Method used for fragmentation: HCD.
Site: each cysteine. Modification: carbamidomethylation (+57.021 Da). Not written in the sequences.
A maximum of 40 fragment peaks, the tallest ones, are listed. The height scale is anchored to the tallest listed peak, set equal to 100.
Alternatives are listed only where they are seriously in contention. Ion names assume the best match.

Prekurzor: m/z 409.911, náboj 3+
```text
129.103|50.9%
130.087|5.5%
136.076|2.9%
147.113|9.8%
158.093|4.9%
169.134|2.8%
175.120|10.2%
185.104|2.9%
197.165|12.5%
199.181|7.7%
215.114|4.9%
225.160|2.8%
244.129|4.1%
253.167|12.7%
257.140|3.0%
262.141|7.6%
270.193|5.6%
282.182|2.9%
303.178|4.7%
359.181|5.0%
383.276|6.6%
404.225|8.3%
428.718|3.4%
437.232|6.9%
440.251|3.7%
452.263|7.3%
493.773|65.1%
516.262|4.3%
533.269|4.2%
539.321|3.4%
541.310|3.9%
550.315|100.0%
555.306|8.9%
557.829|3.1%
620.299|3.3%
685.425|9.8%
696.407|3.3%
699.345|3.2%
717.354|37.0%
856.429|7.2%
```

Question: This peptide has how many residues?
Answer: Peptide length = 11 residues.

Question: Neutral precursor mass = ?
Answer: 1226.711 Da, where the mass equals 3 times (m/z − 1.00728).

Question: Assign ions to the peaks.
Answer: 158.093 y1-17 | 169.134 b3-18^2 | 175.120 y1 | 215.114 y2-17 | 225.160 b2-17 | 270.193 int IR | 303.178 y3 | 359.181 y7^2 | 383.276 int IIR | 404.225 y4 | 428.718 y8-17^2 | 437.232 y8^2 | 493.773 y9^2 | 533.269 y5 | 541.310 y10-18^2 | 550.315 y10^2 | 620.299 y6 | 699.345 y7-18 | 717.354 y7 | 856.429 y8-17

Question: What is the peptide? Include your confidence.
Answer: KIIRPSETAGR, probability 99%